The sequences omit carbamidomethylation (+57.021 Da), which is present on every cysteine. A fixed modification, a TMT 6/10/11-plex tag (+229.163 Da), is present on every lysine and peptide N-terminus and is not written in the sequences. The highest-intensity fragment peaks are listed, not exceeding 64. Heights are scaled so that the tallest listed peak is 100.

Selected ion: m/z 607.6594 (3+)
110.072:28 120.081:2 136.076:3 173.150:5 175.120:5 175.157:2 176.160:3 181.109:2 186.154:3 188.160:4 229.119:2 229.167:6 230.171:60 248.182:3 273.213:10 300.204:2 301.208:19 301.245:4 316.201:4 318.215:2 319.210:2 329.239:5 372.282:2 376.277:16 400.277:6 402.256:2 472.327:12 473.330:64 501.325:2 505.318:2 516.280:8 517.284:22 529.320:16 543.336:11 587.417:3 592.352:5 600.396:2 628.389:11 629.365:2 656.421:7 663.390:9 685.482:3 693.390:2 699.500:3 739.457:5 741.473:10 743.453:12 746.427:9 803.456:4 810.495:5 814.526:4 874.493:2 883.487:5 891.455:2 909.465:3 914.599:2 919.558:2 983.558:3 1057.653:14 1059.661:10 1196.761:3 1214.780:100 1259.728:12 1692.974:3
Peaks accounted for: y2 +KE at 505.318, y3 +S at 592.352, y4 +A at 663.390, b1 +V at 329.239, b3 +VD at 543.336, b4 +L at 656.421, b5 +M[Oxidation] at 803.456, b6 +A at 874.493, y5-CH4SO at 746.427, y6-CH4SO at 883.487, b5-CH4SO at 739.457, b6-CH4SO at 810.495, a1 at 301.245, imm(H) at 110.072, intact tag at 230.171
Interpretation: VVDLM[Oxidation]AHM[Oxidation]ASKE
Posterior probability: 90%
Calculated mass: 1819.9578 Da
Intensity explained: 27%
Backbone bonds with an ion: 8 of 11
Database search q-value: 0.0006
Protein match: Glyceraldehyde-3-phosphate dehydrogenase (GAPDH, P04406)
Protein's organism: Homo sapiens
Precursor neutral mass: 1819.956 Da

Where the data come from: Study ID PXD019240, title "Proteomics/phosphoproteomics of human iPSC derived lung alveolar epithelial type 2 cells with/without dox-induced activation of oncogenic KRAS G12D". Source organism: Homo sapiens. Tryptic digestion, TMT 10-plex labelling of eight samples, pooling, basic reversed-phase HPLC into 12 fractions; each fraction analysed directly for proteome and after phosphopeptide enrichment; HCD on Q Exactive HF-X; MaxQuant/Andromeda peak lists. The sample: strain: iPSC line with NKX2-1 GFP and SFTPC tdTomato reporters; material: iPSC-derived alveolar epithelial type 2 cells; genotype: doxycycline-inducible KRAS G12D in AAVS1; extract: whole proteome; tmt mix: doxycycline vs vehicle. Peptides were produced with trypsin as the protease. Source instrument: Q Exactive HF-X. The peak lists were processed by MaxQuant, which moves fragments of known charge to their 1+ m/z.